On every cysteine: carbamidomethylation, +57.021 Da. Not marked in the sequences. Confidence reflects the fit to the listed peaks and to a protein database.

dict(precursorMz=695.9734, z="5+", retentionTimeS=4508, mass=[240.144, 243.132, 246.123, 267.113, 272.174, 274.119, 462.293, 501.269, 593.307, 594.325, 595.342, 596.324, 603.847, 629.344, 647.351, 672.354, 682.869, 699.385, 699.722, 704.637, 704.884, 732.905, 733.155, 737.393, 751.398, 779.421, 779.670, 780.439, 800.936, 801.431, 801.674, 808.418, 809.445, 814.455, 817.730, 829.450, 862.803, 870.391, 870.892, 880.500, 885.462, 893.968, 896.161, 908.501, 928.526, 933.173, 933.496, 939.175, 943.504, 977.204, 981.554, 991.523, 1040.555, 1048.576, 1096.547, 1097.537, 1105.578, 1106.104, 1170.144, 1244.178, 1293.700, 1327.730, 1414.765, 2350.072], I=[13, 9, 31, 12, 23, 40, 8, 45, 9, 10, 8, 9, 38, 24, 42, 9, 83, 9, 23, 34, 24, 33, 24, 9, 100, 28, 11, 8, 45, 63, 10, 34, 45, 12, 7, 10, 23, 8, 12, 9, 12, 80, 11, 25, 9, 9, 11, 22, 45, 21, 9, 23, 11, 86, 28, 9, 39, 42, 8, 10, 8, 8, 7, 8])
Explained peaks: [(603.847, "y10^2+"), (1293.700, "y11"), (647.351, "y11^2+"), (682.869, "y12^2+"), (751.398, "y13^2+"), (501.269, "y13^3+"), (800.936, "y14^2+"), (893.968, "y15^2+"), (596.324, "y15^3+"), (943.504, "y16^2+"), (629.344, "y16^3+"), (1048.576, "y18^2+"), (699.385, "y18^3+"), (737.393, "y19^3+"), (862.803, "y22^3+"), (885.462, "y15-NH3^2+"), (991.523, "y17-NH3^2+"), (243.132, "internal IE"), (246.123, "internal SW-CO"), (274.119, "internal SW"), (801.431, "y14^2+ isotope")]
Putative peptide: AGFSWIEVTFKNPLVWVHASPEHVVVTRNR
Probability: 0.90
Elemental formula: C162H243N45O41; Theoretical neutral mass: 3474.8313 Da; Precursor mass error: -0.2 ppm; From protein: Inter-alpha-trypsin inhibitor heavy chain H4 (ITIH4, Q14624); Order taken from the database: A1-V8, T9-K11, P13-L14, P21-R30

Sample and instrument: The material is from Homo sapiens. Recorded for this sample: material: urine; method: MStern blot, Q Exactive, 75 min gradient, DDA. The digest was prepared with trypsin. The data were collected using HCD fragmentation.